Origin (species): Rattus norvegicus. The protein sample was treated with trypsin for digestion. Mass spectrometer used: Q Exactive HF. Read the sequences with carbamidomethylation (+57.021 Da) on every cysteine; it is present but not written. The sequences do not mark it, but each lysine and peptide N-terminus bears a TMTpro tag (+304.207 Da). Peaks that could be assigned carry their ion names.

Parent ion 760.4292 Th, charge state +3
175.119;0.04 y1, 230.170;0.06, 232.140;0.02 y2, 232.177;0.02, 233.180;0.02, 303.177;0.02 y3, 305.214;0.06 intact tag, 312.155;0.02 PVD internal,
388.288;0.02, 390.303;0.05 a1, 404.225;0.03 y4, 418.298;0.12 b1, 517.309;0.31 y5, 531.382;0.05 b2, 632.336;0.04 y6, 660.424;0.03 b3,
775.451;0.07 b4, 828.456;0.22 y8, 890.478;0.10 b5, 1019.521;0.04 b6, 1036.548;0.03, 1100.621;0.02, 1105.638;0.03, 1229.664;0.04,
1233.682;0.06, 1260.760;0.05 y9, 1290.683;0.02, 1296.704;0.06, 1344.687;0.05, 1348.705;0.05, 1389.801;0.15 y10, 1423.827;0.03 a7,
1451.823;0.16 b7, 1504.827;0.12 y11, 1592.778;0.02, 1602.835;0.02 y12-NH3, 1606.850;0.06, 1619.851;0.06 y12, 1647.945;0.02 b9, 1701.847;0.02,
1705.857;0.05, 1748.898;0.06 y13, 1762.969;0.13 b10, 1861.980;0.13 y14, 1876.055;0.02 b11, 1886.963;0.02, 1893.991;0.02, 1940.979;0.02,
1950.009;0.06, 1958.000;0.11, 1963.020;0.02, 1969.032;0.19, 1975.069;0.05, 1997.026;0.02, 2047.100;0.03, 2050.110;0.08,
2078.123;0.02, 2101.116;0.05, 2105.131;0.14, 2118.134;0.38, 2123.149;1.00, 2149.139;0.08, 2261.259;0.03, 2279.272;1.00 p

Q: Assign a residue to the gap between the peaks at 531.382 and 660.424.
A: gap=129.042; residue=glutamate (E); residue mass=129.043

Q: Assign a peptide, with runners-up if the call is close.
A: IIEDDEKPVDLTAGR
How sure: 99%
Other contenders: none in contention

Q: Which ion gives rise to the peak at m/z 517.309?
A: m/z 517.309 is due to y5, that is, the last 5 residues (LTAGR), charge 1+.